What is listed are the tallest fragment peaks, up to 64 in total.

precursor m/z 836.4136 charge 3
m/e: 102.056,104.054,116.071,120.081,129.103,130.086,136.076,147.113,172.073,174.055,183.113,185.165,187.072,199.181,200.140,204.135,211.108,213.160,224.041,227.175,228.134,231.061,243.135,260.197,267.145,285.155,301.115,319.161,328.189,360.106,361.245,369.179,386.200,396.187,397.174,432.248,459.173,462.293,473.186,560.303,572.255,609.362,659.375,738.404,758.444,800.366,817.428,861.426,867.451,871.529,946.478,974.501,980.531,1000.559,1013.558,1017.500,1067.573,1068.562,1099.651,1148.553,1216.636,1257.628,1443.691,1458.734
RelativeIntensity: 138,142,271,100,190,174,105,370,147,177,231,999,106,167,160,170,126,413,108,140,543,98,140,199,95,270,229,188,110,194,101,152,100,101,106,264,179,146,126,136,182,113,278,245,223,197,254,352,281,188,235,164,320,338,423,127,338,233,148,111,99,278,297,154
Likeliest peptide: unidentified
Precursor neutral mass: 2506.219 Da

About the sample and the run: organism=Bacillus subtilis subsp. subtilis str. 168. Experimental condition: strain: 168. The peptides come from proteins digested with trypsin. The spectra were recorded on Q Exactive.